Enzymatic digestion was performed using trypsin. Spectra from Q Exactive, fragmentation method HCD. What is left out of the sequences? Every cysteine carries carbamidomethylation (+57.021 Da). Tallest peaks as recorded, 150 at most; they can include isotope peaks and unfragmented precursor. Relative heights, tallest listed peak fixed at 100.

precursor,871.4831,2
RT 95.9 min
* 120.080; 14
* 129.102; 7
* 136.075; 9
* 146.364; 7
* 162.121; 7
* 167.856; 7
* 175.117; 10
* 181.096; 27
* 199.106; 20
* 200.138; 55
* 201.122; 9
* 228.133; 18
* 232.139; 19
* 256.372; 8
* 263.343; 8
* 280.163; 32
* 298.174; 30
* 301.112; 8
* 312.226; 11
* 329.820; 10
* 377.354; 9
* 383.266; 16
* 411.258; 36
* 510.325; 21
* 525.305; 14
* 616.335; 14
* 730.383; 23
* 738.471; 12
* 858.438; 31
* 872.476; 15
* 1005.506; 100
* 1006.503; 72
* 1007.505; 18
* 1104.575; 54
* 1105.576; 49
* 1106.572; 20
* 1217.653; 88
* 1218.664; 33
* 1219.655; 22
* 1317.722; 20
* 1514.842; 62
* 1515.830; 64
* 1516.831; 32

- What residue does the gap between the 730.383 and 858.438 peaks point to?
  The gap amounts to 128.055; the matching residue is glutamine (Q) at residue mass 128.059.

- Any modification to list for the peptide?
  No modifications to list.

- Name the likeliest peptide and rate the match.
  - NIPTVLVFQNGEVVGR (confidence 99%)

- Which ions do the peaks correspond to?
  [(120.080, "Imm-F"), (175.117, "y_1"), (181.096, "int(PT-H2O)"), (199.106, "int(PT)"), (200.138, "a_2"), (201.122, "int(TV)"), (228.133, "b_2"), (232.139, "y_2"), (280.163, "int(PTV-H2O)"), (298.174, "int(PTV)"), (301.112, "int(NGE)"), (312.226, "int(VLV)"), (411.258, "int(IPTV)"), (510.325, "int(PTVLV)"), (525.305, "b_5"), (616.335, "y_6"), (730.383, "y_7"), (858.438, "y_8"), (1005.506, "y_9"), (1006.503, "y_9 M+1"), (1007.505, "y_9 M+2"), (1104.575, "y_10"), (1105.576, "y_10 M+1"), (1106.572, "y_10 M+2"), (1217.653, "y_11"), (1218.664, "y_11 M+1"), (1514.842, "y_14")]

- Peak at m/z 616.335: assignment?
  It is y_6 at m/z 616.335: the last 6 residues (GEVVGR), charge 1+.

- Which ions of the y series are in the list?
  y1, y2, y6, y7, y8, y9, y10, y11 and y14.

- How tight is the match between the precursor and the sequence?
  Error -0.4 ppm vs. calculated m/z 871.4834.

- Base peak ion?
  The peak at m/z 1005.506 is y_9: the last 9 residues (FQNGEVVGR), charge 1+.